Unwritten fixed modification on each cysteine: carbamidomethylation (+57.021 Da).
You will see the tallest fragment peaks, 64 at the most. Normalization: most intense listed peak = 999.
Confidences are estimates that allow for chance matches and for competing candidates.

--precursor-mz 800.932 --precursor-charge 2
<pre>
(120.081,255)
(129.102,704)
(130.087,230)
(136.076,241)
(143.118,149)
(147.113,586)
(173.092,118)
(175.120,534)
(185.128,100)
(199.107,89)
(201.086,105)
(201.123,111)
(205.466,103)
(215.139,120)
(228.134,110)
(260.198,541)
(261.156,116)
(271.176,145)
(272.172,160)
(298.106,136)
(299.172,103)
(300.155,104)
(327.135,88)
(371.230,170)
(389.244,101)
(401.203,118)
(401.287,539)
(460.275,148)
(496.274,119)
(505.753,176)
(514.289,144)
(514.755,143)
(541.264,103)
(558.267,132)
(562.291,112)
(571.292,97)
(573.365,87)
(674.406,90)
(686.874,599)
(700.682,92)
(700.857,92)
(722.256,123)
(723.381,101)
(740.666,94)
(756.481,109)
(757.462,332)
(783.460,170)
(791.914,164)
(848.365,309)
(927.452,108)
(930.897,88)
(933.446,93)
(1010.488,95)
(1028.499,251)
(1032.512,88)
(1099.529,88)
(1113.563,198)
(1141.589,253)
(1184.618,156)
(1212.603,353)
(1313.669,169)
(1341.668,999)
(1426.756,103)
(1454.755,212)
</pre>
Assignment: IDALRDNETLAELK (0.99)
Calculated monoisotopic mass: 1599.8468 Da
Backbone bonds with an ion: 9 of 13
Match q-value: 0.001
Source protein: Tropomodulin-3 (TMOD3, Q9NYL9)
Protein positions: 276-289
Taxon: Homo sapiens
Measured neutral mass: 1599.849 Da
Cleavage: one end was not made by the enzyme
Fragment matches: y1-H2O+ = 129.10; y1-NH3+ = 130.09; y1+ = 147.11; int(AE-CO) = 173.09; int(AL) = 185.13; int(AE) = 201.09; a2+ = 201.12; int(TL) = 215.14; y2+ = 260.20; b3+ = 300.16; y3-H2O+ = 371.23; y3+ = 389.24; y4+ = 460.28; b9-H2O++ = 505.75; b9++ = 514.76; b10-H2O++ = 562.29; b10++ = 571.29; y5+ = 573.37; y6+ = 674.41; y12++ = 686.87; precursor-H2O++ = 791.91; b8+ = 927.45; b9-H2O+ = 1010.49; b9+ = 1028.50; y9+ = 1032.51; b10+ = 1141.59; a11+ = 1184.62; b11+ = 1212.60; a12+ = 1313.67; b12+ = 1341.67; a13+ = 1426.76; b13+ = 1454.76

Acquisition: The sample analysed here came from Homo sapiens. Recorded for this sample: material: cells; extract: anti-Flag immunoprecipitation. Protease for the digest: trypsin. Instrument and fragmentation method: Q Exactive HF, HCD.